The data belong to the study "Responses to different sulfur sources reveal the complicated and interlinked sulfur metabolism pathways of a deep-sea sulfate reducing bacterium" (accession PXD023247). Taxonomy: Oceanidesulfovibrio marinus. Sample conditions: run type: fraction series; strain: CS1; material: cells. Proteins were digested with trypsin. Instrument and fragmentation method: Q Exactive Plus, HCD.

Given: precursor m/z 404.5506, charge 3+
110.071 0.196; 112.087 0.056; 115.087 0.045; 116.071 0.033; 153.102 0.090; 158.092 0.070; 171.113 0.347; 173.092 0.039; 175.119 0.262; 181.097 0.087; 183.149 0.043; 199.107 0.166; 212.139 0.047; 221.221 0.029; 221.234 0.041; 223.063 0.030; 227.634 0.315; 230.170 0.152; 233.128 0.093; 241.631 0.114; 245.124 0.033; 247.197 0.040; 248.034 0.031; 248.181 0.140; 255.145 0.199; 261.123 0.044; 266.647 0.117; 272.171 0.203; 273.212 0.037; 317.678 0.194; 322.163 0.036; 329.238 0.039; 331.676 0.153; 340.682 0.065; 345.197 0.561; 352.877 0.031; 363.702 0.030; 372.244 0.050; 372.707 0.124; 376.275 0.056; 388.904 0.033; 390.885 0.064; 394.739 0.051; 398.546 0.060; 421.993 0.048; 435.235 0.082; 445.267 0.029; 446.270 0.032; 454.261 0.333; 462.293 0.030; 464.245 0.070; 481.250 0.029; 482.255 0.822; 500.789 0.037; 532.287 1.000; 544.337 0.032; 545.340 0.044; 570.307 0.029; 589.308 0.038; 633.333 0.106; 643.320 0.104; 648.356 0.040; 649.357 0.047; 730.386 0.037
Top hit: (tmt)-DHPTPYPR (prob. 99%)
PTMs: a TMT 6/10/11-plex tag on the N-terminus | Chemical formula: C52[13C]4H83N14[15N]O15 | Mass error: +0.2 ppm | Residues the ladder does not order: none
Ion assignments: 532.29 y4, 482.26 b2, 345.20 b1, 171.11 PT-CO internal, 454.26 a2, 175.12 y1, 272.17 y2, 255.15 y2-NH3, 110.07 immonium H, 199.11 PT internal, 331.68 b4-H2O++, 230.17 tag ion, 266.65 y4++, 241.63 b2++, 633.33 y5, 233.13 PY-CO internal, 181.10 PT-H2O internal, 435.24 y3, 158.09 y1-NH3, 464.25 b2-H2O, 340.68 b4++, 398.55 parent-H2O+++, 112.09 immonium R-NH3, 261.12 PY internal, 730.39 y6